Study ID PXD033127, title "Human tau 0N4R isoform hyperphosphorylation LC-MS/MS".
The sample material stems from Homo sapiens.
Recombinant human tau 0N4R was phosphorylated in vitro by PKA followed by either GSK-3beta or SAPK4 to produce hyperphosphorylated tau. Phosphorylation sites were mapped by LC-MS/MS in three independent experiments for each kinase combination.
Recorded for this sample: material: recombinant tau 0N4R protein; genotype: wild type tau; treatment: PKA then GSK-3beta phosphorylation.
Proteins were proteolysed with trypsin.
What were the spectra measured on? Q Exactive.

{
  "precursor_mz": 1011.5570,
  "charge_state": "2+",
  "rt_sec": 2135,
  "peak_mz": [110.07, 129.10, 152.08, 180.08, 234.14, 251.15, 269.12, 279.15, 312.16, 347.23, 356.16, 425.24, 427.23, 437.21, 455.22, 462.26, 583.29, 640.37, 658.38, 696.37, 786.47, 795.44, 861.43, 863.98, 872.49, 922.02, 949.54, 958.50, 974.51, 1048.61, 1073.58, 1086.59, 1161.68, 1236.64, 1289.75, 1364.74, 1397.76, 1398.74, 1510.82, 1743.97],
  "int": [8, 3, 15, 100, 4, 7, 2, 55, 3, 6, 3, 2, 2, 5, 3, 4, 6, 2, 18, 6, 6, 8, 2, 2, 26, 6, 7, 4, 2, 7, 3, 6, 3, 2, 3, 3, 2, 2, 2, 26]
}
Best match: [+42.0106]-HVPGGGSVQIVYKPVDLSK
Confidence in the match: 0.90
Other possibilities: none found
PTMs: acetylation on the N-terminus | Theoretical neutral mass: 2021.0946 Da | Error: +2.4 ppm | Share of listed intensity explained: 88% | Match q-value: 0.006 | Organism: Homo sapiens | Stretches of unproven order: P3-V8, P14-V15, S18-K19
Peak assignments:
- y2 +SK, 234.14
- y3 +L, 347.23
- y4 +D, 462.26
- y6 +PV, 658.38
- y7 +K, 786.47
- y8 +Y, 949.54
- y9 +V, 1048.61
- y10 +I, 1161.68
- y11 +Q, 1289.75
- y17, 1743.97
- y17++, 872.49
- y18++ +V, 922.02
- b1 +[+42.0106]-H, 180.08
- b2 +V, 279.15
- b9, 861.43
- b10 +I, 974.51
- b11 +V, 1073.58
- b12 +Y, 1236.64
- b13 +K, 1364.74
- y1-H2O, 129.10
- y6-H2O, 640.37
- y17-NH3++, 863.98
- a1, 152.08
- a2, 251.15
- internal PGGG, 269.12
- internal PVD, 312.16
- internal PGGGS, 356.16
- internal PVDL, 425.24
- internal PGGGSV, 455.22
- immonium H, 110.07